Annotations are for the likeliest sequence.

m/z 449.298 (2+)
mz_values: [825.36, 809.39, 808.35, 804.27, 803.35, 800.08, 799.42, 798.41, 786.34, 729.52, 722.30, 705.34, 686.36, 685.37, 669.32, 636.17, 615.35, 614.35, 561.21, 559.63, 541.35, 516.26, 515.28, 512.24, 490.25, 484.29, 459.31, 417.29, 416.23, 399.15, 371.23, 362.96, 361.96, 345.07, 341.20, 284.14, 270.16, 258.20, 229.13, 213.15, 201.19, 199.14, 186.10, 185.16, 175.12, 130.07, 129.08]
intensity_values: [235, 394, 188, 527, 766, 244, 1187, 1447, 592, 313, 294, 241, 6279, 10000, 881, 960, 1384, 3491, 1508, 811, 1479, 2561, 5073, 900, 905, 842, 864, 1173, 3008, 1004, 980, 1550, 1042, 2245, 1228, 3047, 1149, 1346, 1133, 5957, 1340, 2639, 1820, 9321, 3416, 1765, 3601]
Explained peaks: y7 (685.37), a2 (185.16), b2 (213.15), y5 (515.28), y6 (614.35), y1 (175.12), b3 (284.14), y4 (416.23), y3 (345.07), y8 (798.41), y6 iso1 (615.35), y5²⁺ (258.20), y4 iso1 (417.29), y2-NH3 (229.13), y4-NH3 (399.15), b8-H2O (705.34)
Candidate: VLAVVAVAR
Posterior probability: 99%
Other possibilities: none close
Modified residues: none
Molecular formula: C41H76N12O10
Explained intensity: 57%
Residues whose order the peaks leave open: V7-A8

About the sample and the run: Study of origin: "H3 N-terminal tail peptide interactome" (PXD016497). Biological source: Xenopus laevis. Sample conditions: material: egg extract; extract: biotinylated H3.3 N-terminal tail peptide pull-down, streptavidin beads. Digestion was done with trypsin. The measurements used Orbitrap Fusion as the mass spectrometer and HCD for fragmentation. Low-resolution MS/MS; allow 0.5 m/z on fragment masses.